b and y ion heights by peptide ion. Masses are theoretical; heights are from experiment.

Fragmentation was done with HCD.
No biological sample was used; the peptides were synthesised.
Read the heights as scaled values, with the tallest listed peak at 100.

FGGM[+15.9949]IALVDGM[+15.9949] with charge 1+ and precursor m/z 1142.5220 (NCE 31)
166.053 16 y1
223.075 22 y2
262.119 25 b3
338.102 45 y3
409.154 98 b4
437.170 20 y4
522.238 37 b5
550.254 18 y5
593.275 100 b6
621.291 25 y6
706.359 51 b7
805.428 12 b8

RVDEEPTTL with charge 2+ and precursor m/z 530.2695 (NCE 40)
132.102 17 y1
233.150 25 y2
256.177 2 b2
371.204 27 b3
431.250 2 y4
500.246 36 b4
629.289 100 b5
726.342 3 b6
827.389 13 b7
928.437 2 b8

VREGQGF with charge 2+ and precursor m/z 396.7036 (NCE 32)
166.086 100 y1
223.108 36 y2
256.177 16 b2
285.653 6 b5(2+)
385.219 6 b3
442.241 20 b4
570.299 46 b5
627.321 47 b6
693.331 10 y6

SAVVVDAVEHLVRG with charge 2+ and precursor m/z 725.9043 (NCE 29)
159.076 18 b2
232.140 11 y2
258.145 100 b3
331.209 7 y3
357.213 64 b4
440.754 6 y8(2+)
444.293 10 y4
456.282 11 b5
498.267 10 y9(2+)
547.801 23 y10(2+)
571.309 6 b6
581.352 26 y5
597.336 45 y11(2+)
642.346 8 b7
646.870 30 y12(2+)
682.388 4 y13(2+)
688.388 7 b13(2+)
710.394 34 y6
741.414 3 b8
809.463 27 y7
880.500 37 y8
995.527 97 y9
1007.516 5 b10
1094.595 92 y10
1120.600 4 b11
1193.664 40 y11
1219.668 3 b12
1292.732 3 y12

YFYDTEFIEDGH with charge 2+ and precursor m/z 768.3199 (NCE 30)
311.139 100 b2
328.125 2 y3
457.168 2 y4
474.202 5 b3
570.252 1 y5
589.229 7 b4
613.254 1 y10(2+)
686.788 1 y11(2+)
690.277 4 b5
947.411 27 y8
1062.438 48 y9
1079.472 4 b8
1225.501 80 y10
1372.569 8 y11

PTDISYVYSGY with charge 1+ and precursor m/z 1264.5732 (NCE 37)
182.081 3 y1
199.108 11 b2
239.103 2 y2
314.135 100 b3
326.135 2 y3
427.219 11 b4
514.251 9 b5
677.314 2 b6

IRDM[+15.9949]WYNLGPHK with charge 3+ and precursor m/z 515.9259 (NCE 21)
333.190 14 y6(2+)
359.671 14 b5(2+)
438.246 71 y4
441.202 29 b6(2+)
498.224 29 b7(2+)
551.330 43 y5
554.766 29 b8(2+)
665.373 100 y6
700.332 43 b11(2+)
718.334 71 b5
881.397 14 b6
995.440 29 b7

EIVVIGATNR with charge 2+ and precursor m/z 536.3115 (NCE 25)
175.119 3 y1
243.134 27 b2
289.162 1 y2
316.180 4 y6(2+)
342.202 28 b3
365.714 3 y7(2+)
390.210 6 y3
415.248 4 y8(2+)
441.271 26 b4
461.247 10 y4
518.268 100 y5
554.355 5 b5
631.352 80 y6
730.421 49 y7
829.489 39 y8

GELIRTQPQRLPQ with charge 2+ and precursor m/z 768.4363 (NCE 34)
147.076 14 y1
187.071 18 b2
244.129 100 y2
300.155 40 b3
357.213 9 y3
399.727 1 b7(2+)
413.239 5 b4
448.253 1 b8(2+)
512.283 2 b9(2+)
513.314 6 y4
562.320 5 y9(2+)
569.341 16 b5
590.333 78 b10(2+)
618.862 5 y10(2+)
641.373 2 y5
646.875 17 b11(2+)
670.388 5 b6
675.404 51 y11(2+)
695.402 11 b12(2+)
738.426 45 y6
739.926 1 y12(2+)
798.447 32 b7
866.484 9 y7
895.500 1 b8
967.532 23 y8
1023.558 6 b9

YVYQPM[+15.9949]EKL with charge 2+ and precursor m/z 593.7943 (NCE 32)
260.197 5 y2
263.139 38 b2
317.167 1 y5(2+)
389.239 5 y3
426.202 4 b3
462.728 1 y7(2+)
536.275 4 y4
554.261 1 b4
633.328 100 y5
761.386 4 y6
924.450 31 y7
1023.518 4 y8

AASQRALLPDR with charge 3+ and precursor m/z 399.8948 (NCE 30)
143.081 14 b2
175.119 36 y1
194.103 6 y3(2+)
230.114 2 b3
290.146 3 y2
387.199 40 y3
420.756 3 y7(2+)
484.785 7 y8(2+)
500.283 11 y4
514.273 4 b5
528.301 100 y9(2+)
563.820 45 y10(2+)
585.310 5 b6
613.367 5 y5
684.404 7 y6
698.394 10 b7

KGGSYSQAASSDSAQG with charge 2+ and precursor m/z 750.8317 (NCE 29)
204.098 84 y2
275.135 25 y3
425.706 14 b9(2+)
493.241 15 b5
570.252 17 b12(2+)
613.768 42 b13(2+)
649.286 17 b14(2+)
651.258 16 y7
708.331 54 b7
722.295 26 y8
779.368 59 b8
850.405 100 b9
937.437 39 b10
1024.469 30 b11
1139.496 46 b12
1226.528 38 b13
1297.566 100 b14

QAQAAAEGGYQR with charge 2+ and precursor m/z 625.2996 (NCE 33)
175.119 15 y1
200.103 32 b2
303.178 4 y2
328.162 27 b3
390.685 1 y7(2+)
399.199 8 b4
426.204 1 y8(2+)
466.241 5 y3
470.236 4 b5
523.262 13 y4
525.752 1 y10(2+)
541.273 3 b6
580.284 68 y5
670.315 1 b7
709.326 55 y6
780.363 100 y7
851.401 84 y8
922.438 70 y9
1050.496 40 y10
1121.533 7 y11

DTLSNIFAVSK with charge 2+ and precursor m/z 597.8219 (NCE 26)
147.113 5 y1
217.082 35 b2
234.145 32 y2
330.166 7 b3
333.213 11 y3
404.250 14 y4
417.198 8 b4
489.785 12 y9(2+)
531.241 2 b5
540.308 2 y10(2+)
551.319 43 y5
644.325 8 b6
664.403 16 y6
778.446 34 y7
862.430 2 b8
865.478 100 y8
978.562 38 y9